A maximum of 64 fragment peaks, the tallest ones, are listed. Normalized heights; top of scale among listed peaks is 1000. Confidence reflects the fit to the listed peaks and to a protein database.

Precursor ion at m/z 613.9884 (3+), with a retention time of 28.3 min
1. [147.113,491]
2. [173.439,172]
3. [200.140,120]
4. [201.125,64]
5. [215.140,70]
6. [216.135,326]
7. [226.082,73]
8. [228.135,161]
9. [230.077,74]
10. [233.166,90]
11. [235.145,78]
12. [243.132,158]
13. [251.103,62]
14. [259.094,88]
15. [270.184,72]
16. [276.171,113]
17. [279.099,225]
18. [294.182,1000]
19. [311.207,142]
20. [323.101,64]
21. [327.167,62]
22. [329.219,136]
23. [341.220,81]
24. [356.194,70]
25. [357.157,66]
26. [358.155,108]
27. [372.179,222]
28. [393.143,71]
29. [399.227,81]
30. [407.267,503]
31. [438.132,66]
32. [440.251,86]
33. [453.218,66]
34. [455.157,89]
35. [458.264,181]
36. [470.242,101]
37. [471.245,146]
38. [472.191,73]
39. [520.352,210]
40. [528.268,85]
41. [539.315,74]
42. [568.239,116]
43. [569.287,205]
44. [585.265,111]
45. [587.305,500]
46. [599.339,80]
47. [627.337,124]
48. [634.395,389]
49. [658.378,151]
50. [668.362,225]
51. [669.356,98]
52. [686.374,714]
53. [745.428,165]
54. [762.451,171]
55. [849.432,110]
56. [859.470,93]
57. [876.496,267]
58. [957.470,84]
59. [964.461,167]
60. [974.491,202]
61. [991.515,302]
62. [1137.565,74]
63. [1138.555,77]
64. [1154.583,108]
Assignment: SKLEEVYDNQNIIFK
Estimated confidence: 0.99
Elemental formula: C83H130N20O27
Monoisotopic mass: 1838.9414 Da
Share of listed intensity explained: 79%
Source protein: MORN repeat protein (HMPREF0397_0213, D5RAH8)
Location: 209-223
Order not shown by the fragments: S1-K2
Identified fragments:
294.182 → y2+
686.374 → b6+
407.267 → y3+
587.305 → b5+
147.113 → y1+
634.395 → y5+
216.135 → b2+
991.515 → y8+
876.496 → y7+
279.099 → internal YD
668.362 → b6-H2O+
372.179 → internal LEE
520.352 → y4+
569.287 → b5-H2O+
974.491 → y8-NH3+
458.264 → b4+
762.451 → y6+
964.461 → b8+
745.428 → y6-NH3+
228.135 → internal NI
658.378 → a6+
471.245 → internal LEEV
311.207 → b3-H2O+
329.219 → b3+
627.337 → y10++
200.140 → internal NI-CO
276.171 → y2-H2O+
849.432 → b7+
1154.583 → y9+
859.470 → y7-NH3+
259.094 → internal EE
440.251 → b4-H2O+
341.220 → internal NII
230.077 → internal DN
1137.565 → y9-NH3+
393.143 → internal YDN
356.194 → internal QNI
251.103 → internal YD-CO

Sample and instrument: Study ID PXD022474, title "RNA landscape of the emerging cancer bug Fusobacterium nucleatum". The biological material was derived from Fusobacterium nucleatum subsp. nucleatum ATCC 23726. Sample conditions: strain: ATCC 23726. Protein digestion was performed with trypsin. The fragmentation method was HCD, and the measurements were made on Orbitrap Fusion.